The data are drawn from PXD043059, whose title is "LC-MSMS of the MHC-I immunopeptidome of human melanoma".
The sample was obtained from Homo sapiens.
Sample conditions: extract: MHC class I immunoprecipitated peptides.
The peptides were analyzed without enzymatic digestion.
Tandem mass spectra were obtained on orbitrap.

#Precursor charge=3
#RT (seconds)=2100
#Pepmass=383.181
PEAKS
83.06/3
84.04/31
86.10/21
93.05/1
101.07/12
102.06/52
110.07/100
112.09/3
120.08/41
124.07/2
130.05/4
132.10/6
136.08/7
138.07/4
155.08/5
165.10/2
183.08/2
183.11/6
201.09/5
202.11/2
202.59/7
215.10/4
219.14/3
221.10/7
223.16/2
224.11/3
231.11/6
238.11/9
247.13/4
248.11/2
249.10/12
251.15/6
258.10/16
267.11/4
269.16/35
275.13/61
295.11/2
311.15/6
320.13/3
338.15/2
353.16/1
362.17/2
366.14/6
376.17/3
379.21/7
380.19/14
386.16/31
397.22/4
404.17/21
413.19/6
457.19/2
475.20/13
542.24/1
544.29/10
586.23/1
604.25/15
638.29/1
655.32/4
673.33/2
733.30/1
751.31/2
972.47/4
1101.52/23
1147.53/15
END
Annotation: y1 +L 132.10, y2 +H 269.16, y3 +Q 397.22, y4 +F 544.29, y5 +E 673.33, b2 +HH 275.13, b2++ 138.07, b3 +E 404.17, b3++ 202.59, b4 +A 475.20, b4++ 238.11, b5 +E 604.25, b6 +F 751.31, y2-H2O 251.15, y3-H2O 379.21, y3-NH3 380.19, y5-H2O 655.32, b3-H2O 386.16, b4-H2O 457.19, b5-H2O 586.23, a2 247.13, a3 376.17, precursor 1147.53, internal EA-H2O 183.08, internal EA 201.09, internal HE-H2O 249.10, internal HE 267.11, internal HEA-H2O 320.13, internal HEA 338.15, internal FQH 413.19, internal EFQH 542.24, Imm-E-H2O 84.04, Imm-L/I 86.10, Imm-Q 101.07, Imm-E 102.06, Imm-H 110.07, Imm-F 120.08
Hits: {"HHEAEFQHL": "secure, 99%"}
Molecular formula: C51H70N16O15 | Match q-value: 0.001 | Source protein: NBAS subunit of NRZ tethering complex (NBAS, A2RRP1) | Position in protein: 2168-2176 | Taxon: Homo sapiens | Precursor neutral mass: 1146.521 Da